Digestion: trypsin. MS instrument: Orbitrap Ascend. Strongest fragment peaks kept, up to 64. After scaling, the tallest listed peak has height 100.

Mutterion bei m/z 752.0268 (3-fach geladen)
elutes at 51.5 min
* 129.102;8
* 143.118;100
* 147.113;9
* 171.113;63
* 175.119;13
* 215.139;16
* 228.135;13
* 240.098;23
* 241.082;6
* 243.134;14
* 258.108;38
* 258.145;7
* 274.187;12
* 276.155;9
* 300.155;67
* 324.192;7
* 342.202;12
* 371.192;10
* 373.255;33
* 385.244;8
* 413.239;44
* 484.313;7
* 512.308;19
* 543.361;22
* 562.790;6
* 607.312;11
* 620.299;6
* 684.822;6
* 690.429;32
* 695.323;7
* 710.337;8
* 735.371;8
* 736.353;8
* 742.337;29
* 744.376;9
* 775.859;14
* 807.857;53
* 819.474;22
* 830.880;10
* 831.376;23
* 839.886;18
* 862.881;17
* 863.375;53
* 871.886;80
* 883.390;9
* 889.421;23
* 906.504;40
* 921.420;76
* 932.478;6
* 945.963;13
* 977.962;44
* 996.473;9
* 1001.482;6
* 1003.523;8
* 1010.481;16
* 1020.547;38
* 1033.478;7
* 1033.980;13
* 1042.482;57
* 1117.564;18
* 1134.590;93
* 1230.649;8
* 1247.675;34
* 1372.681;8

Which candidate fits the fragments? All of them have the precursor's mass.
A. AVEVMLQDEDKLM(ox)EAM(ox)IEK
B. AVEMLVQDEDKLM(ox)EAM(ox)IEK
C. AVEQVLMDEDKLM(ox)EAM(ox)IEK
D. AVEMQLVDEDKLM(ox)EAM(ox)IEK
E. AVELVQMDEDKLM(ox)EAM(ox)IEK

E fits best. Compare the matched b and y ions: 14 for A, 14 for B, 15 for C, 14 for D and 19 for E.

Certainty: confident, 99%
Fragment assignments:
ion	m/z
y(1)-H2O	129.102
a(2)	143.118
y(1)	147.113
b(2)	171.113
EL-CO internal	215.139
VQ internal	228.135
EL internal	243.134
y(2)-H2O	258.145
y(2)	276.155
b(3)	300.155
VEL-H2O internal	324.192
VEL internal	342.202
a(4)	385.244
b(4)	413.239
a(5)	484.313
b(5)	512.308
y(9)(2+)	562.790
y(5)	607.312
y(10)(2+)	620.299
y(11)(2+)	684.822
y(17)(3+)	695.323
y(12)-CH4SO(2+)	710.337
y(6)	736.353
y(12)(2+)	742.337
y(13)-CH4SO(2+)	775.859
y(13)(2+)	807.857
y(14)-CH4SO(2+)	839.886
y(14)-H2O(2+)	862.881
y(14)-NH3(2+)	863.375
y(14)(2+)	871.886
y(7)	883.390
y(15)-CH4SO(2+)	889.421
y(15)(2+)	921.420
y(8)-CH4SO	932.478
y(16)-CH4SO(2+)	945.963
y(16)(2+)	977.962
y(8)	996.473
y(17)-CH4SO(2+)	1010.481
y(17)-H2O(2+)	1033.478
y(17)-H2O(2+) M+1	1033.980
y(17)(2+)	1042.482